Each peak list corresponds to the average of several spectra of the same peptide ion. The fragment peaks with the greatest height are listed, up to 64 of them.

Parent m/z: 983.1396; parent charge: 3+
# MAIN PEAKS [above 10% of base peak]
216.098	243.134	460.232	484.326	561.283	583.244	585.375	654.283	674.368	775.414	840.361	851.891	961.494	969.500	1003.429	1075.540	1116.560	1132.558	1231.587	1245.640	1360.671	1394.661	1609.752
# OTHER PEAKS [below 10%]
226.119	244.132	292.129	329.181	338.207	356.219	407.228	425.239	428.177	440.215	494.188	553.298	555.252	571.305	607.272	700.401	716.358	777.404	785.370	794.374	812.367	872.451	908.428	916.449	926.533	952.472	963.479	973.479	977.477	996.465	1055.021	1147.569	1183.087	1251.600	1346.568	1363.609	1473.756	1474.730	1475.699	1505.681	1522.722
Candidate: SGTEAHAWYLDDKIDIGNWTITPGMR
ID confidence: 99%
PTMs: none
Formula: C131H195N35O41S
Monoisotopic mass: 2946.3970 Da
Intensity explained: 43%
Bond coverage: 16 of 25
From protein: Fe(3+) dicitrate transport protein FecA (fecA, P13036)
Protein positions: 475-500
Order not fixed by the main ion series: S1-H6, P23-R26
What each peak is: y10 at 1132.558, y12 at 1360.671, y7 at 775.414, y4 at 460.232, b7 at 654.283, y5 at 561.283, y8 at 961.494, y11 at 1245.640, b15++ at 851.891, b9 at 1003.429, b8 at 840.361, b6 at 583.244, y9 at 1075.540, y6 at 674.368, b12 at 1346.568, y13 at 1473.756, a6 at 555.252, p-NH3+++ at 977.477, b14++ at 794.374, y19++ at 1147.569, int. DK at 244.132, y20++ at 1183.087, b14-H2O++ at 785.370, b6++ at 292.129, y16++ at 916.449, b16++ at 908.428, b5-H2O at 428.177, b11-H2O++ at 607.272, a8 at 812.367

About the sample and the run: This sample is of Escherichia coli origin. The technique used to fragment the peptides was HCD.